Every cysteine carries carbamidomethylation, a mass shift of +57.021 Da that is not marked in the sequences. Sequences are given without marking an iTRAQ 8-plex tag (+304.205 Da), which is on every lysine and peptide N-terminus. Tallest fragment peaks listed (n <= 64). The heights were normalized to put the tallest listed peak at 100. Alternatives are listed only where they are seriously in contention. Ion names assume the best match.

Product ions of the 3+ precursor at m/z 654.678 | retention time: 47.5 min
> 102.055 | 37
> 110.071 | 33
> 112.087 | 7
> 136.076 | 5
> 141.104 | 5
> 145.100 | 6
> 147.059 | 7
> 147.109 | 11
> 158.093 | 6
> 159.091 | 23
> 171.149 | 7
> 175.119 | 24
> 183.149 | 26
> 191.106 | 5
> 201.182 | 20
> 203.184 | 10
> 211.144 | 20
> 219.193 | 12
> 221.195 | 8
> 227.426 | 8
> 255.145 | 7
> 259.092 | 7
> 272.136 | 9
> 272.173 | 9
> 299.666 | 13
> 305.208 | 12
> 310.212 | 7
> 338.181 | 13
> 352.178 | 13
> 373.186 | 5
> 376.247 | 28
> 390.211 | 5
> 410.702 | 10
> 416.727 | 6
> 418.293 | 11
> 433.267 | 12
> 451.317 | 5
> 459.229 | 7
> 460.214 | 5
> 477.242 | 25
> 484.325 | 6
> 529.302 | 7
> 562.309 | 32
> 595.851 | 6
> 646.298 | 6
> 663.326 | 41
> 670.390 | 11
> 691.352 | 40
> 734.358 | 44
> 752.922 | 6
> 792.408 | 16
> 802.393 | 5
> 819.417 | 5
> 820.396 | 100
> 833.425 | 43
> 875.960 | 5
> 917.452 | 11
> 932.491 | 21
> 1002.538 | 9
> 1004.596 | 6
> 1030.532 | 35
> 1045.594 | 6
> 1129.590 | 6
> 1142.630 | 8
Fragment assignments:
175.119 y1 +R
390.211 y3 +TN
477.242 y4 +S
663.326 y5 +W
734.358 y6 +A
833.425 y7 +V
932.491 y8 +V
1045.594 y9 +L
1142.630 y10 +P
376.247 b1 +A
433.267 b2 +G
562.309 b3 +E
691.352 b4 +E
820.396 b5 +E
917.452 b6 +P
1030.532 b7 +L
1129.590 b8 +V
158.093 y1-17
272.136 y2-17
373.186 y3-17
459.229 y4-18
460.214 y4-17
646.298 y5-17
802.393 b5-18
792.408 a5
1002.538 a7
183.149 internal PL-28
211.144 internal PL
259.092 internal EE
310.212 internal PLV
102.055 imm E
112.087 imm R-17
159.091 imm W
Leading candidate: AGEEEPLVVAWSTNR
Est. probability: 99%
PTMs: only the fixed ones
Theoretical neutral mass: 1961.0161 Da
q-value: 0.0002
Order taken from the database: T13-N14

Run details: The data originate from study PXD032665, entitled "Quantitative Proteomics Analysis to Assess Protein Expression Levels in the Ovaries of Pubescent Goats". Species sampled: Capra hircus. Sample conditions: strain: Anhui white goat; material: ovary; itraq mix: prepubertal and pubertal ovaries. Protein digestion was performed with trypsin. Analysis was carried out on Q Exactive HF.